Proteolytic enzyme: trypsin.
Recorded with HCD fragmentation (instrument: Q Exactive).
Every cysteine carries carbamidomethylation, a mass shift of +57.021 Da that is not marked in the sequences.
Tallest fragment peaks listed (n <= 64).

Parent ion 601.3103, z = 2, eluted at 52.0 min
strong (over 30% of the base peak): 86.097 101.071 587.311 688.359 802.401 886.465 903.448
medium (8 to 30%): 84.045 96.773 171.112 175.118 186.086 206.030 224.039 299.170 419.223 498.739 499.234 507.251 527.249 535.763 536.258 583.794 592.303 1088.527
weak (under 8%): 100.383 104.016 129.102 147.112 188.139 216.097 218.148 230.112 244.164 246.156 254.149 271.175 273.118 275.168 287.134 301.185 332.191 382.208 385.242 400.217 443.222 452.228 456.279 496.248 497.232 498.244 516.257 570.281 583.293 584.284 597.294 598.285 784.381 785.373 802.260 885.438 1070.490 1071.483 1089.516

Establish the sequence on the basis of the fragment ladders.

Since the precursor at m/z 601.3103 has charge 2+, its neutral mass is 1200.606 Da.

y ladder (C-terminus first), start = water + proton (19.018):
y1 147.112: +128.094 = K
y2 218.148: +71.036 = A
y3 275.168: +57.020 = G
y4 332.191: +57.023 = G
y5 419.223: +87.032 = S
y7 587.311: +168.088 = a gap (could be A + P, in either order)
y8 688.359: +101.048 = T
y9 802.401: +114.042 = N
y10 903.448: +101.047 = T
y12 1088.527: +185.079 = a gap (could be A + N, or G + Q, in either order)
Last y ion to whole peptide (MH+): 113.09 = L/I

b ions, from the N-terminus, starting at a proton (1.007):
b2 171.112: +170.105 = a gap (could be A + V, or G + L/I, in either order)
b3 299.170: +128.058 = Q
b4 400.217: +101.047 = T

Between the cleavages of b 171.112 and y 1088.527, by the precursor mass: 57.02 = G

Partial sequence: LGQTNT<gap 168.088>SGGAK. I and L are not distinguished.

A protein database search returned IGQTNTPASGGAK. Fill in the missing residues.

- PA: calculated 168.090, observed 168.088
Whole peptide: calculated 1200.610 Da, measured 1200.606.

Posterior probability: 0.99
Interpreted peaks:
* 587.311 = y7
* 903.448 = y10
* 86.097 = L/I immonium
* 802.401 = y9
* 101.071 = Q immonium
* 688.359 = y8
* 507.251 = y11-18^2+
* 592.303 = precursor-18^2+
* 299.170 = b3
* 1088.527 = y12
* 536.258 = y12-17^2+
* 535.763 = y12-18^2+
* 171.112 = b2
* 84.045 = Q-17 immonium
* 186.086 = internal-GQ
* 419.223 = y5
* 147.112 = y1
* 400.217 = b4
* 218.148 = y2
* 332.191 = y4
* 287.134 = internal-GQT
* 230.112 = internal-QT
* 443.222 = y10-18^2+
* 271.175 = a3
* 785.373 = y9-17
* 129.102 = y1-18
* 497.232 = b5-17
* 216.097 = internal-TN
* 382.208 = b4-18
* 273.118 = internal-ASGG
* 597.294 = b6-18
* 452.228 = y10^2+
* 275.168 = y3
* 570.281 = y7-17
* 598.285 = b6-17
* 496.248 = b5-18
* 516.257 = y11^2+
* 885.438 = y10-18